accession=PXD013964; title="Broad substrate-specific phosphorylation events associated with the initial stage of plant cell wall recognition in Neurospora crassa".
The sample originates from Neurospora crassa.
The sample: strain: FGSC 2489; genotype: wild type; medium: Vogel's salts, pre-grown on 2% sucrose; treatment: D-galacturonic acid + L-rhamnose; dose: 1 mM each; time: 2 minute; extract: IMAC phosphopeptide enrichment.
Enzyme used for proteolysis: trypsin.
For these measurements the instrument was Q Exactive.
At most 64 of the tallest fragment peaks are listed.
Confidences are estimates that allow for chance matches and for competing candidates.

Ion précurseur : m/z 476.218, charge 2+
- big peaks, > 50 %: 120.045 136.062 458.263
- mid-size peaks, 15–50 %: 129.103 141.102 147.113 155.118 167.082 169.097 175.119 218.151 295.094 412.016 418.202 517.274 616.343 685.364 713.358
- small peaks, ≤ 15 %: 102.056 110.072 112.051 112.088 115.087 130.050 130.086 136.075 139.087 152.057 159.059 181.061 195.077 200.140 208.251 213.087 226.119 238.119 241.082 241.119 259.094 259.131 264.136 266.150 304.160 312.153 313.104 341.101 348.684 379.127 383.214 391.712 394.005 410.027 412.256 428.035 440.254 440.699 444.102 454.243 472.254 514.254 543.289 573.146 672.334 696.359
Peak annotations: y1 +R = 175.119; y2 +E = 304.160; y3 +N = 418.202; y4 +V = 517.274; y5 +V = 616.343; y7²⁺ +PS[Phospho] = 440.699; b2 +AP = 169.097; y6-H3PO4 = 685.364; y7-H3PO4²⁺ = 391.712; b3-H3PO4 = 238.119; a2 = 141.102; imm. E = 102.056; imm. R-NH3 = 112.088
Hits:
1) APS[Phospho]VVNER 99%
Mods: phosphorylation on S3; Intensity explained: 24%; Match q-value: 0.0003; Protein match: Uncharacterized protein (NCU02972, Q1K949); Organism: Neurospora crassa; Residues whose order the peaks leave open: none